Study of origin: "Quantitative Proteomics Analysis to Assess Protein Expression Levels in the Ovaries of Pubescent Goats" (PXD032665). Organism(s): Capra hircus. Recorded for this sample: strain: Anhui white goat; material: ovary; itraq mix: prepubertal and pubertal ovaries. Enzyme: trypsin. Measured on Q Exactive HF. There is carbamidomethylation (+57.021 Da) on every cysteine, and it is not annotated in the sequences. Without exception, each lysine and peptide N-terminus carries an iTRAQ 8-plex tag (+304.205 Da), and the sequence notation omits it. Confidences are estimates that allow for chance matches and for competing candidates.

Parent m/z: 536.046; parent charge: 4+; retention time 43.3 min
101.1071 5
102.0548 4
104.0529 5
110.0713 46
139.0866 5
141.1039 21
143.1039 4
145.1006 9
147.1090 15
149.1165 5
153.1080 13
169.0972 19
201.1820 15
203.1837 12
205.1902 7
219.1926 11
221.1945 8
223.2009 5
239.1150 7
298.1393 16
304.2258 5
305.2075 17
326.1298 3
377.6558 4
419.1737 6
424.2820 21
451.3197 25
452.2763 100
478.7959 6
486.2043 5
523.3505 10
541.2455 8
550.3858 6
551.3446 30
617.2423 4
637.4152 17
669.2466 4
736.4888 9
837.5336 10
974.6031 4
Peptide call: FVPAEMGMHTVSVK (secure, 99%)
Chemical formula: C82[13C]14H157N23[15N]2O25S2 | Calculated mass: 2140.1634 Da | Explained intensity: 70% | From protein: Filamin A (FLNA, A0A452E7C9) | Species: Capra hircus | Order not shown by the fragments: P3-M8
Peak annotations: 102.0548 -> immonium E, 104.0529 -> immonium M, 110.0713 -> immonium H, 141.1039 -> internal PA-CO, 169.0972 -> internal PA, 239.1150 -> internal HT, 298.1393 -> internal PAE, 326.1298 -> internal GMH, 424.2820 -> a1, 451.3197 -> y1, 452.2763 -> b1, 478.7959 -> y6-H2O^2+, 486.2043 -> internal PAEMG, 523.3505 -> a2, 550.3858 -> y2, 551.3446 -> b2, 617.2423 -> internal PAEMGM, 637.4152 -> y3, 736.4888 -> y4, 837.5336 -> y5, 974.6031 -> y6